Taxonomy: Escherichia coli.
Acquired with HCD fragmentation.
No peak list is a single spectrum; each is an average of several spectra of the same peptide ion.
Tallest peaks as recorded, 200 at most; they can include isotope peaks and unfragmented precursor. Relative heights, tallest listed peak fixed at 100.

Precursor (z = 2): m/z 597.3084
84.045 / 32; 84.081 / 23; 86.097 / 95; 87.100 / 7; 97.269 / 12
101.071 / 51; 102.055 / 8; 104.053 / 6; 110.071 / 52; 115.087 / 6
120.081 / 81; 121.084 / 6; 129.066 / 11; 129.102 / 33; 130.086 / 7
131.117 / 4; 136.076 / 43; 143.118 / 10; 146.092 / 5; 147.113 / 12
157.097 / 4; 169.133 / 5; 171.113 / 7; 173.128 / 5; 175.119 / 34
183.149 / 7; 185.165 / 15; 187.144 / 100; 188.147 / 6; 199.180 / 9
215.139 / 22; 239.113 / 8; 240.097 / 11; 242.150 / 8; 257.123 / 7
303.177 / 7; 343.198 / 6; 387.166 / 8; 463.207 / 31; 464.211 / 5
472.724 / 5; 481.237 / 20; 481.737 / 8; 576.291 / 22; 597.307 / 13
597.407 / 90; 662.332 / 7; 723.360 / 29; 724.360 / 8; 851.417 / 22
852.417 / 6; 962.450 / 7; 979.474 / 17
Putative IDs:
  TLQQFLC(cam)QR (confidence 0.99)
Mods: carbamidomethylation on C7; Theoretical neutral mass: 1192.6023 Da; Explained intensity: 58%; Backbone bonds with an ion: 7 of 8; Source protein: HTH-type transcriptional repressor ComR (comR, P75952); Organism: Escherichia coli
Annotation:
- 175.119: y1
- 303.177: y2
- 463.207: y3
- 576.291: y4
- 723.360: y5
- 851.417: y6
- 979.474: y7
- 215.139: b2
- 343.198: b3
- 962.450: y7-NH3
- 187.144: a2
- 597.307: precursor^2
- 242.150: LQ internal
- 257.123: QQ internal
- 84.045: imm(Q-NH3)
- 86.097: imm(L/I)
- 101.071: imm(Q)
- 120.081: imm(F)
- 87.100: imm(L/I) isotope
- 121.084: imm(F) isotope
- 188.147: a2 isotope
- 464.211: y3 isotope
- 724.360: y5 isotope
- 852.417: y6 isotope